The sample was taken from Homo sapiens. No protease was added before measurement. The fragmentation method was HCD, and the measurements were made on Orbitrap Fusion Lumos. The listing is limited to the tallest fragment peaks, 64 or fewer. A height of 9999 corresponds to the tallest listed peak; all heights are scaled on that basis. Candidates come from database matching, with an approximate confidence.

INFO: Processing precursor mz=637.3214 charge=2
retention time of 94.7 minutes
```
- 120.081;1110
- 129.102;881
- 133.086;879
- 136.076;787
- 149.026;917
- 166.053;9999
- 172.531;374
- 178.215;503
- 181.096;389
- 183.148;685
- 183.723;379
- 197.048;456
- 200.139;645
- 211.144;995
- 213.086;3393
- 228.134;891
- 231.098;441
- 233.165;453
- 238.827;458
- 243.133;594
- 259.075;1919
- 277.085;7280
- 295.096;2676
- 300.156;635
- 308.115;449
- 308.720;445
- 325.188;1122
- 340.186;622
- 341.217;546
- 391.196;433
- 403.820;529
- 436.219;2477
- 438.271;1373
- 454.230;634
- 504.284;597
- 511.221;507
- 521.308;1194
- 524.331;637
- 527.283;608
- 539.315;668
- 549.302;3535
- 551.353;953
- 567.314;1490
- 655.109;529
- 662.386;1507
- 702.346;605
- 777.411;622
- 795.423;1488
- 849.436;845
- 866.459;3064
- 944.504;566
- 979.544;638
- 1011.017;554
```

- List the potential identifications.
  {"EPINIIDALEM[Oxidation]": "99%"}

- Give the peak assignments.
  166.053 y1, 295.096 y2, 340.186 b3, 454.230 b4, 567.314 b5, 795.423 b7, 866.459 b8, 979.544 b9, 231.098 y2-CH4SO, 277.085 y2-H2O, 436.219 b4-H2O, 549.302 b5-H2O, 662.386 b6-H2O, 777.411 b7-H2O, 849.436 b8-NH3, 539.315 a5, 183.148 int. PI-CO, 200.139 int. IN-CO, 211.144 int. PI, 228.134 int. IN, 243.133 int. LE, 300.156 int. IDA, 325.188 int. PIN, 341.217 int. INI, 438.271 int. PINI, 551.353 int. PINII

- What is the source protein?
  Apolipoprotein B-100 (APOB, P04114), residues 2032 to 2042.

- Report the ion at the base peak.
  Assignment for m/z 166.053: y1, i.e. the last residue (M), charge 1+.

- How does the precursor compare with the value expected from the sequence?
  Expected m/z 637.3209; deviation +0.9 ppm.

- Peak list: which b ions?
  b3, b4, b5, b7, b8 and b9.